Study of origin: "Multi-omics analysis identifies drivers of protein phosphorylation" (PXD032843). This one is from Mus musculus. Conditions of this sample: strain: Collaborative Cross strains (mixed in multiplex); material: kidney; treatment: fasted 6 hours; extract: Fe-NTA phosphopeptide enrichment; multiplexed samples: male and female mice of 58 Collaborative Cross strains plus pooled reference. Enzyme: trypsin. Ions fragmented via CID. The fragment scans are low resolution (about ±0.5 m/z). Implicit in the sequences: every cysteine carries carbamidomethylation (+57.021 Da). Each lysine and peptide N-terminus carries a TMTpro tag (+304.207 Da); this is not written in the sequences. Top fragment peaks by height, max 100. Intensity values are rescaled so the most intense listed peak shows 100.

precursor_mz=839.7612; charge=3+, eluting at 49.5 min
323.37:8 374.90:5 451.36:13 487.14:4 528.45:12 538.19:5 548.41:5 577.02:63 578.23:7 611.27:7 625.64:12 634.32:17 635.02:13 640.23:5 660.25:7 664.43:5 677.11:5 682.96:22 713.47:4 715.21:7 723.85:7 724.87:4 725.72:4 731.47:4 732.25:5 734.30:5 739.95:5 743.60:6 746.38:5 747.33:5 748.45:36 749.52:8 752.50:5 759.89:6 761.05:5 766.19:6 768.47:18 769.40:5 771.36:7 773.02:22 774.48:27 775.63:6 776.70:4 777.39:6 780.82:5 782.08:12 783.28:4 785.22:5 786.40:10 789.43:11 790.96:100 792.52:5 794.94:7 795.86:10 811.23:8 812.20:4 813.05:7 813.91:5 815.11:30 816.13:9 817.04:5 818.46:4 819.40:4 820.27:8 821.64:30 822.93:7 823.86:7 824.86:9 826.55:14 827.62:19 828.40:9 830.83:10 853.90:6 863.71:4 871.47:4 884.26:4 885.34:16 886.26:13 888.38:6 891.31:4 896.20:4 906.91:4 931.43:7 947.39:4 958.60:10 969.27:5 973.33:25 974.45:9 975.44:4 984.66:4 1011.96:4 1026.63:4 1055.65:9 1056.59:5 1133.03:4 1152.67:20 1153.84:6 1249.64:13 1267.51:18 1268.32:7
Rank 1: CLHEEPQS[Phospho]PPPLPAEK (99%)
Mods: phosphorylation on S8
Formula: C96[13C]14H176N23[15N]4O35PS
Calculated monoisotopic mass: 2516.2632 Da
Explained intensity: 33%
Protein: SH3 domain-containing protein 19 (Sh3d19, Q91X43)
Species: Mus musculus
Neutral mass: 2516.262 Da
Ion assignments: y1 451.36, y7²⁺ 528.45, y8²⁺ 577.02, b8-H3PO4²⁺ or y3-NH3 634.32, b9-H3PO4²⁺ 682.96, y4 748.45, y4 M+1 749.52, y11²⁺ 773.02, b4-H2O 826.55, b12²⁺ or b13-H3PO4²⁺ 885.34, y6 958.60, b5 973.33, b5 M+1 974.45, y7 1055.65, y7 M+1 1056.59, y8 1152.67, y8 M+1 1153.84, b8-H3PO4 1267.51, b8-H3PO4 M+1 1268.32